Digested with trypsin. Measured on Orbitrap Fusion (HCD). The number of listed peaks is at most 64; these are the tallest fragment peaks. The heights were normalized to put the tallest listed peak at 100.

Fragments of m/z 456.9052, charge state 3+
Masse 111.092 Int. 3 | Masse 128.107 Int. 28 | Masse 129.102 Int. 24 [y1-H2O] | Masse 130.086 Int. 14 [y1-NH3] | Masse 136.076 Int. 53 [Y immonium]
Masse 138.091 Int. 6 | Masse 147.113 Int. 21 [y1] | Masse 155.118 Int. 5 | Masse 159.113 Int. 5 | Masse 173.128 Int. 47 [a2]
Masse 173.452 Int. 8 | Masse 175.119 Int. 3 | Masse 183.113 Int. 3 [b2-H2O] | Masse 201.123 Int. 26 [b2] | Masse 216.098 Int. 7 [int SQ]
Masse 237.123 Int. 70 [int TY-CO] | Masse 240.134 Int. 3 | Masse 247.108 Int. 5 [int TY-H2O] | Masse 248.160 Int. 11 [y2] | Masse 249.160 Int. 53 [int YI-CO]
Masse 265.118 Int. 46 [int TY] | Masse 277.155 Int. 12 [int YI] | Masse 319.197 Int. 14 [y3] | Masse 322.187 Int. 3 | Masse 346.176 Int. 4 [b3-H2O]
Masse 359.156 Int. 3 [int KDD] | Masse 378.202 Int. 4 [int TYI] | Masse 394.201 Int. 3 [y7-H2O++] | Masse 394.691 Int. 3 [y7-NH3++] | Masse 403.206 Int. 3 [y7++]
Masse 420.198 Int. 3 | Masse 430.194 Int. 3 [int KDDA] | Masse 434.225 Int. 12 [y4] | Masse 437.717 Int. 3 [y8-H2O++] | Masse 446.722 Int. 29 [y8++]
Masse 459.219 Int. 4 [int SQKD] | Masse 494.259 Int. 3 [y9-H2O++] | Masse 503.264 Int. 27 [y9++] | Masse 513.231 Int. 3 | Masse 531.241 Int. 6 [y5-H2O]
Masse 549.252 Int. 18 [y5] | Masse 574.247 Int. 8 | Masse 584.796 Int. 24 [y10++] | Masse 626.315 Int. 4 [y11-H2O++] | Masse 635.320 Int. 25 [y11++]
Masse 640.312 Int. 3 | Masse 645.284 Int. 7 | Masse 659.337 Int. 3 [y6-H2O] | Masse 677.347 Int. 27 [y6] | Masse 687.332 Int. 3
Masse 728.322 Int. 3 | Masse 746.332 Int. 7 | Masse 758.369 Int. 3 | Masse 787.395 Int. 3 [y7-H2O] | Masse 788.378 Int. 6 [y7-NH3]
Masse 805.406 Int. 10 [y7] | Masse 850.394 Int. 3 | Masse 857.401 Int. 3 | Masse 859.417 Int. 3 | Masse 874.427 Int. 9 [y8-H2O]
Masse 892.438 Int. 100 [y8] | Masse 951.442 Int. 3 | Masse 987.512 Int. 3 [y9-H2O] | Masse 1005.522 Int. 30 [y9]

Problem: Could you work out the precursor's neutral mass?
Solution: 1367.694 Da, where the mass equals 3 times (m/z − 1.00728).

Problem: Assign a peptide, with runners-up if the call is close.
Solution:
1. VTYISQKDDATK (prob. 99%)

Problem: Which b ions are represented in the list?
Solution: b2.

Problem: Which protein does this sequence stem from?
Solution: PilZ domain-containing protein (SMUL_1666, A0AA86DY83, Sulfurospirillum multivorans), residues 583 to 594.

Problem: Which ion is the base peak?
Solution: Ion y8 is the peak at m/z 892.438: the last 8 residues (SQKDDATK), charge 1+.

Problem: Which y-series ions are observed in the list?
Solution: y1, y2, y3, y4, y5, y6, y7, y8, y9, y10 and y11.